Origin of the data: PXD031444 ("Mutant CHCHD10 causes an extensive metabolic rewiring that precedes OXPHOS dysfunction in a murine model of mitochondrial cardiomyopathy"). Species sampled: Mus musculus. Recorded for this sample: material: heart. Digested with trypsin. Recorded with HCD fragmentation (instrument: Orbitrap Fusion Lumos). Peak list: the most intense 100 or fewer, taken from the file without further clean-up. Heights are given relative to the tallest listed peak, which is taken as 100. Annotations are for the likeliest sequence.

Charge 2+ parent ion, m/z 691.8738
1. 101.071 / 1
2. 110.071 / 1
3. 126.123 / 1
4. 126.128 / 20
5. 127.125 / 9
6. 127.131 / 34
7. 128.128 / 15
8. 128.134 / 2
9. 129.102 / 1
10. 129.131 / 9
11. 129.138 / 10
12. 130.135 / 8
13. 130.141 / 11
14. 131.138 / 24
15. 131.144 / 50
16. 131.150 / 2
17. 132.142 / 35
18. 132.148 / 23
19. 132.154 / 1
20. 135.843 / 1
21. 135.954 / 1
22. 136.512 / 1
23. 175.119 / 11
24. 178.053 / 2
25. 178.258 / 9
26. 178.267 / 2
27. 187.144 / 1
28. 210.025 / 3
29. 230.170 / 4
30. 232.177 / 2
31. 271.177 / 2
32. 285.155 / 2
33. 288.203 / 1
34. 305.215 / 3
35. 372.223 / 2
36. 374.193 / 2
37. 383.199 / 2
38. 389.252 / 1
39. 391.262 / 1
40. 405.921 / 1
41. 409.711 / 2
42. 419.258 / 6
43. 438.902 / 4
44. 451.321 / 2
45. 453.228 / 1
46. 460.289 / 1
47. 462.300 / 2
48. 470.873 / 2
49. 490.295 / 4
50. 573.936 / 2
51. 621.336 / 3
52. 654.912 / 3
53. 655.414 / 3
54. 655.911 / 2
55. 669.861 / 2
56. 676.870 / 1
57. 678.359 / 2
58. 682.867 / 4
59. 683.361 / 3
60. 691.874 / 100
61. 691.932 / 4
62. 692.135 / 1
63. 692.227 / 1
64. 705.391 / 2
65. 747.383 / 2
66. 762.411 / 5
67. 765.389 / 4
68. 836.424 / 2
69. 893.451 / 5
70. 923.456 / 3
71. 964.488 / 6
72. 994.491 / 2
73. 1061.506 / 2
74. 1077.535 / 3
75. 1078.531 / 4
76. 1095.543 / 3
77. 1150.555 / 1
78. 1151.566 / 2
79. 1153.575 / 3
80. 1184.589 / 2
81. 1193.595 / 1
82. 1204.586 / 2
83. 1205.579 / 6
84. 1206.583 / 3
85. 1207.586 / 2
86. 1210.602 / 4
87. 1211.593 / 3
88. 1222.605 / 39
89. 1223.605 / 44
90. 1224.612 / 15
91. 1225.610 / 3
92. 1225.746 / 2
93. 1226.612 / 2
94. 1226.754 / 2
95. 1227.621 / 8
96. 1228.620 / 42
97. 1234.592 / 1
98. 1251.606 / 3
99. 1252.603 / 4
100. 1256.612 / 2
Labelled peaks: {"175.119": "y1 +R", "288.203": "y2 +I", "389.252": "y3 +T", "460.289": "y4 +A", "705.391": "y7 +SAS", "762.411": "y8 +G", "893.451": "y9 +M", "964.488": "y10 +A", "419.258": "b1 +[TMTpro]-N", "490.295": "b2 +A", "621.336": "b3 +M", "678.359": "b4 +G", "765.389": "b5 +S", "836.424": "b6 +A", "923.456": "b7 +S", "994.491": "b8 +A", "1095.543": "b9 +T", "271.177": "y2-NH3", "372.223": "y3-NH3", "747.383": "b5-H2O", "1077.535": "b9-H2O", "391.262": "a1", "462.300": "a2", "682.867": "prec-H2O++", "691.874": "prec++", "305.215": "tag ion", "126.123": "tag reporter", "126.128": "tag reporter", "127.125": "tag reporter", "127.131": "tag reporter", "128.128": "tag reporter", "128.134": "tag reporter", "129.131": "tag reporter", "129.138": "tag reporter", "130.135": "tag reporter", "130.141": "tag reporter", "131.138": "tag reporter", "131.144": "tag reporter", "131.150": "tag reporter", "132.142": "tag reporter", "132.148": "tag reporter", "132.154": "tag reporter"}
Suggested sequence: [TMTpro]-NAMGSASATIR
Confidence: 99%
Modified residues: a TMTpro tag on the N-terminus
Chemical formula: C50[13C]7H100N16[15N]2O19S
Theoretical neutral mass: 1381.7308 Da
Matched intensity: 61%
Bonds covered: 10 of 10
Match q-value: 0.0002
Source protein: Titin (Ttn, A2ASS6)
Location: 28738-28748
Order taken from the database: none